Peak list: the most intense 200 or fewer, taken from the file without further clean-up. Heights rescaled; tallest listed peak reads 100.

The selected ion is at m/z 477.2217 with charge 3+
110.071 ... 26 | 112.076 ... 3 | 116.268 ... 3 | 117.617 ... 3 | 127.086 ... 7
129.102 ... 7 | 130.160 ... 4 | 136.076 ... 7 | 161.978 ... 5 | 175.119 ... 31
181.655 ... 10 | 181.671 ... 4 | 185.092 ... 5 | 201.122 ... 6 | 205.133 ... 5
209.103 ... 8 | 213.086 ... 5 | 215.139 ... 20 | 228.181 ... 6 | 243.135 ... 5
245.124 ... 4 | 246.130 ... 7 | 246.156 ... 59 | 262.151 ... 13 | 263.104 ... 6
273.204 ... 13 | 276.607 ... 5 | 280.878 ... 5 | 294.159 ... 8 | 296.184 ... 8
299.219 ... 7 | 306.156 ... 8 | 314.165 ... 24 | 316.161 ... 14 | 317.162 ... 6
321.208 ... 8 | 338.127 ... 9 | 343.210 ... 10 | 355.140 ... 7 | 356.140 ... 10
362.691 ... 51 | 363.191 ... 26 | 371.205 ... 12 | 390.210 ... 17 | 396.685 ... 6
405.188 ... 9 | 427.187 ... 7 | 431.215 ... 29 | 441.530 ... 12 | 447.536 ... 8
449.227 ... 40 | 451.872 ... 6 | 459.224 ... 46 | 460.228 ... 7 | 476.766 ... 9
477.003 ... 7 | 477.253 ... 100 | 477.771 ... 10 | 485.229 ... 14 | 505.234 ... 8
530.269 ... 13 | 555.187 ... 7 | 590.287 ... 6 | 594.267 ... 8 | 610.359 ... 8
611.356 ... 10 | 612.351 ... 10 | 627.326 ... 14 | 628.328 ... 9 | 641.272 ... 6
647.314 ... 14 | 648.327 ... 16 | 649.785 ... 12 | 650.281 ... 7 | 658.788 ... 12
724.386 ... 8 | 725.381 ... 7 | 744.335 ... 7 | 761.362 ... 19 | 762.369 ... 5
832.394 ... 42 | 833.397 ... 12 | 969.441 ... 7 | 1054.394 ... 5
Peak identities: 175.119 = y1 +R | 246.156 = y2 +A | 590.287 = y6 | 647.314 = y7 +G | 761.362 = y8 +N | 832.394 = y9 +A | 485.229 = y10^2+ +H | 594.267 = y12^2+ +SM | 658.788 = y13^2+ +E | 243.135 = b2 +IE | 744.335 = y8-NH3 | 649.785 = y13-H2O^2+ | 215.139 = a2 | 338.127 = int(SMH-H2O) | 356.140 = int(SMH) | 110.071 = imm(H) | 650.281 = y13-H2O^2+ iso1 | 762.369 = y8 iso1 | 833.397 = y9 iso1
Proposed sequence: IESMHANGGATDAR - secure, 99%
Mods: none; Chemical formula: C56H92N20O22S; Mass error: +1.2 ppm; Share of listed intensity explained: 29%; Organism: Mycobacterium tuberculosis; Precursor neutral mass: 1428.643 Da

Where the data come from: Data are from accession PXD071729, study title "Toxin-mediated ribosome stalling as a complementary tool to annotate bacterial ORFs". Taxon: Mycobacterium tuberculosis H37Rv. Digestion was done with trypsin. Instrument: Orbitrap Eclipse.